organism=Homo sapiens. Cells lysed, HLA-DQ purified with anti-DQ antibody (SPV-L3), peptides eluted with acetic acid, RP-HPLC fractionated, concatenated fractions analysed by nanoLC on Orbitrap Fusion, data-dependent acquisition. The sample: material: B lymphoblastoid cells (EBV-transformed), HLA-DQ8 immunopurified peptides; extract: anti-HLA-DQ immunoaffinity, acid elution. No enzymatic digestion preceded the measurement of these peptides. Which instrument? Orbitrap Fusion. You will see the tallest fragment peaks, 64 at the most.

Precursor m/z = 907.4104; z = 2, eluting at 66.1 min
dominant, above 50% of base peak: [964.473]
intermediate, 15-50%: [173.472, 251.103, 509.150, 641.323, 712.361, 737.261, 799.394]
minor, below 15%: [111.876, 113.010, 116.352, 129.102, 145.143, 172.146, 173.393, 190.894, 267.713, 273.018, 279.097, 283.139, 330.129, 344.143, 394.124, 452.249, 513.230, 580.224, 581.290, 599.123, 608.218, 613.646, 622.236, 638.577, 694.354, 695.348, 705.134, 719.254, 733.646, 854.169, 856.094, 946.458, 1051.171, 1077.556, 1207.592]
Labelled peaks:
m/z 452.249: y4
m/z 581.290: y5
m/z 964.473: y9
m/z 1077.556: y10
m/z 279.097: b2
m/z 394.124: b3
m/z 509.150: b4
m/z 608.218: b5
m/z 737.261: b6
m/z 946.458: y9-18
m/z 719.254: b6-18
m/z 251.103: a2
m/z 580.224: a5
m/z 283.139: PAN internal
m/z 330.129: DDV internal
m/z 344.143: DVE internal
m/z 513.230: PANTE internal
m/z 641.323: PANTEK internal
Best candidate: DYDDVEIPANTEKASF
Reliability: 0.99
PTMs: none; Precursor error: +0.5 ppm; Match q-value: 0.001; Protein: SLP adapter and CSK-interacting membrane protein (SCIMP, Q6UWF3); Organism: Homo sapiens; Observed mass: 1812.806 Da